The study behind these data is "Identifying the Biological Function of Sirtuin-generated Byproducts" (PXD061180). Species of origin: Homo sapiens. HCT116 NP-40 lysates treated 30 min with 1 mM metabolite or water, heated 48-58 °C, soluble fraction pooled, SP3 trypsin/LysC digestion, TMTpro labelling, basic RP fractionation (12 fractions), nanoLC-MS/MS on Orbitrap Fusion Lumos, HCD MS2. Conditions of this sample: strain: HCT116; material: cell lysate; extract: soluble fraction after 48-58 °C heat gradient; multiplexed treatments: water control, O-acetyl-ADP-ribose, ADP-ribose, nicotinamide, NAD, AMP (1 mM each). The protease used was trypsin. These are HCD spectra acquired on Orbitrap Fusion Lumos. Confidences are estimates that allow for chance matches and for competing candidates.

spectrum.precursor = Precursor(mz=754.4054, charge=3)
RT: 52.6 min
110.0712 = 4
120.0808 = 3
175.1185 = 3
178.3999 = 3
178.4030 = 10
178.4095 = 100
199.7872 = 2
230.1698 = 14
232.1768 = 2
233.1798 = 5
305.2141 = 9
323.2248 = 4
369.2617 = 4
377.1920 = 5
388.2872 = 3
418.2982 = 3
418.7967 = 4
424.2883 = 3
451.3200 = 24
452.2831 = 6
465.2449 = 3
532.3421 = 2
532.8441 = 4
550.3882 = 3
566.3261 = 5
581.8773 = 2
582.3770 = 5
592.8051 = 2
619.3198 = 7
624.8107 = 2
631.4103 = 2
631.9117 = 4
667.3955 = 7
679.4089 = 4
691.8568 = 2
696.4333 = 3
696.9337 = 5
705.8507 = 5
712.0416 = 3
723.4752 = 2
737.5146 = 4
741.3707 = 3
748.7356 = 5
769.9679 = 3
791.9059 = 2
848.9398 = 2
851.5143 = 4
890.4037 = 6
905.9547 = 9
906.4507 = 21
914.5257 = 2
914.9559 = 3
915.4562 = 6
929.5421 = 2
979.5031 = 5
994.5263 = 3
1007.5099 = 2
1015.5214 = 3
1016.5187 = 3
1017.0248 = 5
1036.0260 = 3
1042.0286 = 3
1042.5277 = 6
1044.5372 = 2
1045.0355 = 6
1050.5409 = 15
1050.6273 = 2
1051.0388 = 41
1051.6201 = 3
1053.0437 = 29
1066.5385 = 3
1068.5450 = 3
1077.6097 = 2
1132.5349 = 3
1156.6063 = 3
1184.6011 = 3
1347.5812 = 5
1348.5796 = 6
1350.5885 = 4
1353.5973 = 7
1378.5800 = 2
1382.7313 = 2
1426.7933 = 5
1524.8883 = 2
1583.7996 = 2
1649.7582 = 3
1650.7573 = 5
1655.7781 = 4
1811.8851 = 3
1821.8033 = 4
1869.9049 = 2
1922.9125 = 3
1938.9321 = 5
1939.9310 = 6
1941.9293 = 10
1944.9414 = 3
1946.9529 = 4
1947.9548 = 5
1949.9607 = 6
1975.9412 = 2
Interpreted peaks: -
Top candidate: unknown
Observed mass: 2260.194 Da